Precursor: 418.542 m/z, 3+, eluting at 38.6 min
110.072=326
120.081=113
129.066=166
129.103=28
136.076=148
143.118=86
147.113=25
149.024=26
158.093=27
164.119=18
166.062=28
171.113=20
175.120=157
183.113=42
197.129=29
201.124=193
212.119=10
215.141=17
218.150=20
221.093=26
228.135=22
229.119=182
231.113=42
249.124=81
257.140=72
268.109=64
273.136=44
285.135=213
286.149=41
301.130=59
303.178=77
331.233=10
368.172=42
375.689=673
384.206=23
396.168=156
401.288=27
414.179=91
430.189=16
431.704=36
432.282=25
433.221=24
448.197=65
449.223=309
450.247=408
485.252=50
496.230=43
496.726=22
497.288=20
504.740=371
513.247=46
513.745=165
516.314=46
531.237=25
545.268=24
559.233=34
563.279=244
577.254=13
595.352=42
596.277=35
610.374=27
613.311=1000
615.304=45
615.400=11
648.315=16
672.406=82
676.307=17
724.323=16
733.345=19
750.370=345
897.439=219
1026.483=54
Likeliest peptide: GAVEFHYFQR [99%]
Theoretical neutral mass: 1252.5989 Da
Cleavages seen: 8 of 9
Protein match: tRNA:m(4)X modification enzyme TRM13 homolog (TRMT13, Q9NUP7)
Protein positions: 357-366
Species: Homo sapiens
Order taken from the database: G1-A2
Fragment annotation: 110.072 (Imm-H), 120.081 (Imm-F), 129.066 (b2), 136.076 (Imm-Y), 143.118 (AV-28 internal), 158.093 (y1-17), 171.113 (AV internal), 175.120 (y1), 201.124 (VE-28 internal), 228.135 (b3), 229.119 (VE internal), 257.140 (FH-28 internal), 273.136 (HY-28 internal), 285.135 (FH internal), 286.149 (y2-17), 301.130 (HY internal), 303.178 (y2), 375.689 (y5^2+), 396.168 (EFH-18 internal), 414.179 (EFH internal), 433.221 (y3-17), 448.197 (FHY internal), 449.223 (y6^2+), 450.247 (y3), 504.740 (y7-18^2+), 513.247 (VEFH internal), 513.745 (y7^2+), 563.279 (y8^2+), 613.311 (y4), 733.345 (y5-17), 750.370 (y5), 897.439 (y6), 1026.483 (y7)

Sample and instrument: The specimen is from Homo sapiens. Fragmentation: HCD.